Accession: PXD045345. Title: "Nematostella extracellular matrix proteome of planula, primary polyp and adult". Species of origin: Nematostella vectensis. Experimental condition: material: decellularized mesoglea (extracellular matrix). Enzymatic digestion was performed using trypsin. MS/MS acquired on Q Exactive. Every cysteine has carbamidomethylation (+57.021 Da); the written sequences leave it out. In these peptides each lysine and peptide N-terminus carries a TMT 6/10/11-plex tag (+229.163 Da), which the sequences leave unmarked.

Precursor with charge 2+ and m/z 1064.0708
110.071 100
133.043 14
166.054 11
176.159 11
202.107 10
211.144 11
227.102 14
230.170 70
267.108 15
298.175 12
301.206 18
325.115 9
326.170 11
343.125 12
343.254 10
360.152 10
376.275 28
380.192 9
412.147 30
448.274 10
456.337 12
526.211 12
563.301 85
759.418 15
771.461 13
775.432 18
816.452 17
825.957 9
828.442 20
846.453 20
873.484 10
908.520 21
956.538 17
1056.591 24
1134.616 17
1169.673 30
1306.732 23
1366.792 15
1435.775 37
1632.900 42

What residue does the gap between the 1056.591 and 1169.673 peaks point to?
The gap amounts to 113.082; the matching residue is leucine or isoleucine (L/I) at residue mass 113.084.

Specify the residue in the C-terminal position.
Methionine (M)

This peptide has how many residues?
The peptide has 17 residues.

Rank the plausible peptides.
* AFDPVSPLLHELTLQAM[Oxidation] (0.99)

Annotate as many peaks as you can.
166.054,y1
301.206,b1
448.274,b2
563.301,b3
759.418,b5
846.453,b6
1056.591,b8
1169.673,b9
1306.732,b10
1435.775,b11
828.442,b6-H2O
816.452,b13-H2O++
211.144,PL internal
267.108,HE internal
298.175,SPL internal
360.152,FDP internal
380.192,LHE internal
110.071,H immonium
230.170,intact tag

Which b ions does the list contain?
b1, b2, b3, b5, b6, b8, b9, b10 and b11.

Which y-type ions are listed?
y1.